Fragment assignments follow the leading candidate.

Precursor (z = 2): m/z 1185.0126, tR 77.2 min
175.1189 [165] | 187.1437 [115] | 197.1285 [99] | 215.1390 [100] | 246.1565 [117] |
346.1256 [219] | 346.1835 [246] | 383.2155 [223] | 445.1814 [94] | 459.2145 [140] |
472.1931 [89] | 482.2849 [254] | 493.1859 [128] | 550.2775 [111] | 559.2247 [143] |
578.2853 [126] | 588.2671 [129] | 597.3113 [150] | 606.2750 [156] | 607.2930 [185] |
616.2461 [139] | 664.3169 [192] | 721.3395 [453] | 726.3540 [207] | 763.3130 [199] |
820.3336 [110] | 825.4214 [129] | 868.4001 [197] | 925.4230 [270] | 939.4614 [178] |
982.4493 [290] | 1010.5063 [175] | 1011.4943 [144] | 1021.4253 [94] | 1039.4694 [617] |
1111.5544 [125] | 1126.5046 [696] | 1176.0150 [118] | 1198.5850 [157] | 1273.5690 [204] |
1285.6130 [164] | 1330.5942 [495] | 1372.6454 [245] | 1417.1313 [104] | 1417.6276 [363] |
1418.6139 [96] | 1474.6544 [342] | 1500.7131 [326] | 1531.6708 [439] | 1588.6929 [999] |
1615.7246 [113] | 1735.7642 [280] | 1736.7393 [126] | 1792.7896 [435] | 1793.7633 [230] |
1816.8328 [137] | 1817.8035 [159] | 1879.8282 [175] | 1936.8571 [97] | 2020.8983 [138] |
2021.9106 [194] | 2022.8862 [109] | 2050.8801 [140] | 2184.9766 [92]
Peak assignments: y1 175.1189, y2 246.1565, y3 383.2155, y4 482.2849, y5 597.3113, y6 726.3540, y7 825.4214, y8 939.4614, y19^2 982.4493, y9 1010.5063, y10 1111.5544, parent-18^2 1176.0150, y11 1198.5850, y12 1285.6130, y13 1372.6454, y15 1500.7131, y16 1615.7246, y20 2020.8983, y20 M+1 2021.9106
Call: ANYGFSNDGASSSTANVEDVHAR 0.90
Formula: C97H145N31O39; Calculated mass: 2368.0316 Da; Intensity explained: 25%; Backbone bonds with an ion: 17 of 22; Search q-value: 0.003; Protein: 17S U2 SnRNP complex component HTATSF1 (HTATSF1, O43719); Measured neutral mass: 2368.011 Da; Cleavage: one end was not made by the enzyme; Order taken from the database: A1-Y3, F5-N7, G9-A10

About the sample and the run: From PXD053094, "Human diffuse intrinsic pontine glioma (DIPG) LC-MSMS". Organism(s): Homo sapiens. Conditions of this sample: material: anti-Flag immunoprecipitate from whole-cell lysate; extract: Flag affinity pull-down, SDS-PAGE gel bands. Cleavage enzyme: trypsin. The spectra come from Q Exactive HF, and fragmentation was by HCD.